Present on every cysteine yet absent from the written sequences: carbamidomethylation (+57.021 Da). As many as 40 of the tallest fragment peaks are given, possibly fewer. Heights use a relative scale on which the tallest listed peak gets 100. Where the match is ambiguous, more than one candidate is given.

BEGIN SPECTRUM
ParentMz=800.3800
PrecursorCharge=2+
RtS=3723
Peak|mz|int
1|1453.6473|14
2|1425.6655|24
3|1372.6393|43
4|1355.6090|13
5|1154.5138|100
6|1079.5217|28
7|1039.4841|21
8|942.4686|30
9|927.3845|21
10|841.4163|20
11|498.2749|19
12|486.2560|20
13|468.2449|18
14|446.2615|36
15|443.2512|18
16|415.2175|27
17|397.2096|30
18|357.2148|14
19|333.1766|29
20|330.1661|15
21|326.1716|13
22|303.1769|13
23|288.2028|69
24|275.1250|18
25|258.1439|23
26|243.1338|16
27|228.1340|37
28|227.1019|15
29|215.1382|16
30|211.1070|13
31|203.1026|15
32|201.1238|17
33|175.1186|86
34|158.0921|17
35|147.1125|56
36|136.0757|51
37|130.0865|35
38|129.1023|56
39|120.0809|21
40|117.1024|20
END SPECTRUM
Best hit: VQTYFREDDLGEK
Probability correct: 90%
Competing matches: none
Mods: none; Elemental formula: C70H106N18O25; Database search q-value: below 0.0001; Measured neutral mass: 1598.745 Da
Matched peaks: immonium F 120.0809 | y1-H2O 129.1023 | y1-NH3 130.0865 | immonium Y 136.0757 | y1 147.1125 | b2-NH3 211.1070 | b2 228.1340 | y2-H2O 258.1439 | y3 333.1766 | y4 446.2615 | b8 1039.4841 | b9 1154.5138 | y11-NH3 1355.6090 | y11 1372.6393 | a12 1425.6655 | b12 1453.6473

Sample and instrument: Organism(s): Schistosoma mansoni. Recorded for this sample: material: male head; time: adult, 45 days after mouse infection; sex: male. Proteins were proteolysed with trypsin.